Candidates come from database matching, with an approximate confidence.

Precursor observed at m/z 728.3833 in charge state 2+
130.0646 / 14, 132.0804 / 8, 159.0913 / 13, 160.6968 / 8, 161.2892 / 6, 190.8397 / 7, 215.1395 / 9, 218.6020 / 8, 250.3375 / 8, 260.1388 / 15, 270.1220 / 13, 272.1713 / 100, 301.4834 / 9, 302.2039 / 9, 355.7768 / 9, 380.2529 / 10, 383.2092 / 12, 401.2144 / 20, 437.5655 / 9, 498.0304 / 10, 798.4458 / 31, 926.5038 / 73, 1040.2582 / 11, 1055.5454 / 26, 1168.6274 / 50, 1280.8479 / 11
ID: WTLEQNGLLEPR (confident, 99%)
Modifications: none
Formula: C65H102N18O20
Calculated monoisotopic mass: 1454.7518 Da
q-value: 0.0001
Precursor neutral mass: 1454.752 Da
Order not shown by the fragments: W1-T2, N6-L9, P11-R12
Assignments:
m/z 272.1713: y2
m/z 798.4458: y7
m/z 926.5038: y8
m/z 1168.6274: y10
m/z 401.2144: b3
m/z 1055.5454: b9
m/z 270.1220: b2-H2O
m/z 383.2092: b3-H2O
m/z 260.1388: a2
m/z 215.1395: int. TL
m/z 159.0913: immonium W

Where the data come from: organism=Arabidopsis thaliana. Experimental condition: strain: Col-0; extract: anti-YFP co-immunoprecipitate. Enzymatic digestion was performed using trypsin. Spectra from Q Exactive. Multiply charged fragments may be listed at their singly charged m/z, since the data were charge-deconvoluted.